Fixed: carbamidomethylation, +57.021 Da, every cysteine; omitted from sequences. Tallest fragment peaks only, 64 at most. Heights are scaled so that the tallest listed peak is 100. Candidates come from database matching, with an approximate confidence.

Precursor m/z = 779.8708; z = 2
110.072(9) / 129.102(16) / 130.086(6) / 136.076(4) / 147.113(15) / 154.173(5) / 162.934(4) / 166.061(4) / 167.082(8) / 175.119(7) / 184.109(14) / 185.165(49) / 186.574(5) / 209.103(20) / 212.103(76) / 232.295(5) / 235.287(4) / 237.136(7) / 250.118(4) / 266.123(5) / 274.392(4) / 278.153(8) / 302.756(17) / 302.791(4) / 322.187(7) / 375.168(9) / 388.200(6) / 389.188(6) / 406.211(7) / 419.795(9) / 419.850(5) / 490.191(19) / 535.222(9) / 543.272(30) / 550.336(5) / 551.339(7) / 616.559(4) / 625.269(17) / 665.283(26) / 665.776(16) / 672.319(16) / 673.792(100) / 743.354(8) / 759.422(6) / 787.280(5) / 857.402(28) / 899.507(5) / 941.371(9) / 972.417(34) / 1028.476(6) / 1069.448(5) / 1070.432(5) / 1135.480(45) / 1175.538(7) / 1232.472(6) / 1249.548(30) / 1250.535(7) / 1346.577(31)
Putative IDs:
* LVPNYDNAEHQMK (confident, 99%)
Modifications: none
Matched intensity: 73%
Cleavages seen: 11 of 12
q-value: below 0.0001
Precursor neutral mass: 1557.727 Da
Identified fragments: y_11++ 673.792; int. PN 212.103; a_2 185.165; y_9 1135.480; y_8 972.417; y_11 1346.577; y_10 1249.548; y_4 543.272; y_7 857.402; y_11-NH3++ 665.283; int. PNYD 490.191; y_10++ 625.269; y_1-H2O 129.102; y_5 672.319; y_1 147.113; int. PN-CO 184.109; Imm-H 110.072; int. PNY 375.168; y_2 278.153; y_6 743.354; y_3 406.211; y_3-NH3 389.188; y_1-NH3 130.086; y_3-H2O 388.200; int. HQ 266.123; Imm-Y 136.076

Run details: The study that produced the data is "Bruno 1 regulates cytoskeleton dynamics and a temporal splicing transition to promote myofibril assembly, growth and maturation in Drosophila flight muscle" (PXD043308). Organism of origin: Drosophila melanogaster. The sample: material: flight muscle. Protein cleavage by trypsin. How were the spectra acquired? On Q Exactive HF, using HCD.